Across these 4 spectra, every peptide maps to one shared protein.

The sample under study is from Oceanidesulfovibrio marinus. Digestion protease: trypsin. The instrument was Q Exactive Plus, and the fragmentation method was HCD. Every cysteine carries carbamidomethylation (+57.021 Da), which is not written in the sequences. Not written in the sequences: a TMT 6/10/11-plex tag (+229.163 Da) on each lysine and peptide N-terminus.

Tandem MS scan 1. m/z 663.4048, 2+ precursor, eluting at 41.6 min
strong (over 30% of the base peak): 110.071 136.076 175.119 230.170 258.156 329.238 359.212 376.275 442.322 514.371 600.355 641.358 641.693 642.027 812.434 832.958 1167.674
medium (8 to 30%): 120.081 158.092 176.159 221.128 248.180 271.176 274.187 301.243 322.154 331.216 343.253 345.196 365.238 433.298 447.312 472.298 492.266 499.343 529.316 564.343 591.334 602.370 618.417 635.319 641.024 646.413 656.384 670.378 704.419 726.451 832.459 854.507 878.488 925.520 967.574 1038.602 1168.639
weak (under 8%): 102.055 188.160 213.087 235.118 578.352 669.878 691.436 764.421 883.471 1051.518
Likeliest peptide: ELGAPDIIIR (prob. 99%)
Fragment matches:
imm. E 102.055
y1-NH3 158.092
y1 175.119
cleaved tag 230.170
y2-NH3 271.176
a1 331.216
b1 359.212
b2 472.298
y4 514.371
b3 529.316
b4 600.355
y6 726.451
b6 812.434
y8 854.507
b7 925.520
b8 1038.602

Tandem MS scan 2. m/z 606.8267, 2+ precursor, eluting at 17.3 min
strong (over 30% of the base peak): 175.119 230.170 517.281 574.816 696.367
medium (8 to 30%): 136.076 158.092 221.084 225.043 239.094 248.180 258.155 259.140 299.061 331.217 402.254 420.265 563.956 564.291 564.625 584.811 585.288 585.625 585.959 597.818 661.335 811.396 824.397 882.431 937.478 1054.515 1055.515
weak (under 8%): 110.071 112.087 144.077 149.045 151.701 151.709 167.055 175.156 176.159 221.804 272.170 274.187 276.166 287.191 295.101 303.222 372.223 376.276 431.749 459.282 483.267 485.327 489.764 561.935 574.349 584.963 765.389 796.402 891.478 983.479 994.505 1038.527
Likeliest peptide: TAN[Deamidated]SGYLTR (prob. 99%)
Fragment matches:
imm. R-NH3 112.087
imm. Y 136.076
y1-NH3 158.092
y1 175.119
cleaved tag 230.170
y2-H2O 258.155
y2-NH3 259.140
y2 276.166
a1 303.222
b1 331.217
y3-NH3 372.223
b2 402.254
b3 517.281
prec-H2O^2 597.818
b5 661.335
y6 696.367
a6 796.402
y7 811.396
b6 824.397
y8 882.431
b7 937.478
b8 1038.527

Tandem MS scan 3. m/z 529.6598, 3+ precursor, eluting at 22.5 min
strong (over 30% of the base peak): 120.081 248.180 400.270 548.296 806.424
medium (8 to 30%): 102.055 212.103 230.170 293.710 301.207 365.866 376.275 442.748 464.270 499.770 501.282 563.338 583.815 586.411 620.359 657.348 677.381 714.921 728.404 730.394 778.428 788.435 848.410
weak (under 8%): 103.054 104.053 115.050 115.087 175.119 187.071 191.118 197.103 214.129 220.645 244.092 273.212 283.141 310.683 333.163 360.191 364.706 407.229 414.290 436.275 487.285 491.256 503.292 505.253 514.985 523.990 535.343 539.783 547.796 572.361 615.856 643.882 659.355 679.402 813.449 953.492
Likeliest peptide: AITGTN[Deamidated]GRPLK (prob. 98%)
Fragment matches:
cleaved tag 230.170
a1 273.212
y3^2 293.710
b1 301.207
y1 376.275
y5^2 400.270
b2 414.290
b8^2 501.282
b4 572.361
y3 586.411
y10^2 643.882
b6 788.435

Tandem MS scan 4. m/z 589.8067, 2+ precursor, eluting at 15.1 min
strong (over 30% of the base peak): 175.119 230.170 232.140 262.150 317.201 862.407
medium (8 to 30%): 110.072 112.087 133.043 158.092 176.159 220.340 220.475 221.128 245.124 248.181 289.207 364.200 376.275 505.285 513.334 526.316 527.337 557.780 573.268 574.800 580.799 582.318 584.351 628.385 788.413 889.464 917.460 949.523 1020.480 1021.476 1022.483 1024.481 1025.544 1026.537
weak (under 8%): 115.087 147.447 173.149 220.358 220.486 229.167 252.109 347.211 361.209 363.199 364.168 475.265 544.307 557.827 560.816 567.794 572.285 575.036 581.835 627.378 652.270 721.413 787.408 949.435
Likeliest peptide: SPLTCQ[Deamidated]SR (prob. 99%)
Fragment matches:
imm. R-NH3 112.087
imm. C(cam) 133.043
y1-NH3 158.092
y1 175.119
cleaved tag 230.170
y2-NH3 245.124
y2 262.150
a1 289.207
b1 317.201
b3 527.337
prec-H2O^2 580.799
b4 628.385
y5 652.270
b5 788.413
y7 862.407
a6 889.464
b6 917.460

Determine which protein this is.
DNA-directed RNA polymerase subunit beta' (rpoC, A0A6P1ZI03).

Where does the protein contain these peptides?
ELGAPDIIIR (290-299), AITGTNGRPLK (321-331), TANSGYLTR (784-792), SPLTCQSR (878-885).

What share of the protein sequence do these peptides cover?
38 of 1384 amino acid residues (3%).